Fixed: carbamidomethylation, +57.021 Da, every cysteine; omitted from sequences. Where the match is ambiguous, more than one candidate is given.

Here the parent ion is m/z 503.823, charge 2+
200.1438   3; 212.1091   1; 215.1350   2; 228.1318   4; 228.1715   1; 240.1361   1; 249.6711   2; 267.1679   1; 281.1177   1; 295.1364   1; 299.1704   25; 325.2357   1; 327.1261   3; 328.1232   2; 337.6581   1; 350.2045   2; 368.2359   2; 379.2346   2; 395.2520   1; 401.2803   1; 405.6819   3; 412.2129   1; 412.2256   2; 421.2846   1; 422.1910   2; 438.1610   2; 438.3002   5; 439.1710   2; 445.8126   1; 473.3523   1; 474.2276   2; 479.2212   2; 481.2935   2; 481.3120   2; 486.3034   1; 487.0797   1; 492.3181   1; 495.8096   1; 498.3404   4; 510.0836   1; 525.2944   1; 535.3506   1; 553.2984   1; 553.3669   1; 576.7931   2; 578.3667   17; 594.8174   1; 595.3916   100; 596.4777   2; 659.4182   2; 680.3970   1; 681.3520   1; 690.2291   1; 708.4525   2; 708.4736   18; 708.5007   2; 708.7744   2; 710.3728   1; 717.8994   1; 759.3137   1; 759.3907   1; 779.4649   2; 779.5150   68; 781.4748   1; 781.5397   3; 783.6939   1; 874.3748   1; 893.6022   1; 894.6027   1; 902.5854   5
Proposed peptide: NIAIPPILR (almost certain)
Molecular formula: C47H83N13O11; Calculated mass: 1005.6335 Da; Taxon: Schizosaccharomyces pombe; Residues whose order the peaks leave open: N1-I2, I7-R9
Assigned peaks: [(401.2803, "y3"), (498.3404, "y4"), (249.6711, "y4²⁺"), (595.3916, "y5"), (708.4736, "y6"), (779.5150, "y7"), (228.1318, "b2"), (299.1704, "b3"), (481.3120, "y4-NH3"), (578.3667, "y5-NH3"), (379.2346, "AIPP internal")]

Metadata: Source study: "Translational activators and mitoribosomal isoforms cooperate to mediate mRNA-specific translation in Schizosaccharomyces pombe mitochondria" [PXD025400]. Organism of origin: Schizosaccharomyces pombe 927. Protease for the digest: trypsin. Tandem mass spectra were obtained on timsTOF Pro.